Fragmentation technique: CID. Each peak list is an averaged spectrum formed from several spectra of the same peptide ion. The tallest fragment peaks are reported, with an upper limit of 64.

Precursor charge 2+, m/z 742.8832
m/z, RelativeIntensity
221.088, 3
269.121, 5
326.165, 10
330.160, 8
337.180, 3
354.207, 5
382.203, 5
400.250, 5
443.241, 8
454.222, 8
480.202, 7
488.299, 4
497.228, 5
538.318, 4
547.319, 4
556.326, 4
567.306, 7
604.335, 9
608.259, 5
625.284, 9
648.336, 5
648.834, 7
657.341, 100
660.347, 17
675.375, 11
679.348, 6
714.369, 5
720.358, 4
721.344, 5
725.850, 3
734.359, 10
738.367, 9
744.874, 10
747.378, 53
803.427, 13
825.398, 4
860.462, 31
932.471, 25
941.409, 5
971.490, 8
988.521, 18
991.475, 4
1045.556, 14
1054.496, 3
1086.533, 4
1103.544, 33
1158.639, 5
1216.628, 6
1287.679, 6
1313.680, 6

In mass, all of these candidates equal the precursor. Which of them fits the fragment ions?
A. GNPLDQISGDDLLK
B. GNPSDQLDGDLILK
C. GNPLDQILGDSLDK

Answer: A (GNPLDQISGDDLLK). Per candidate, the matched b and y ions number 16 for A, 5 for B and 13 for C.

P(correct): 0.99
Peak identities: b3 (269.121); PLD internal (326.165); a4 (354.207); b4 (382.203); PLDQ internal (454.222); b5-17 (480.202); y4 (488.299); b5 (497.228); PLDQI internal (567.306); b6-17 (608.259); b6 (625.284); y12-18^2 (648.336); y12-17^2 (648.834); y12^2 (657.341); y6 (660.347); y13^2 (714.369); b7-18 (720.358); b7-17 (721.344); prec-17^2 (734.359); b7 (738.367); y7 (747.378); b8 (825.398); y8 (860.462); y9-17 (971.490); y9 (988.521); y10 (1103.544); y11 (1216.628); y12 (1313.680)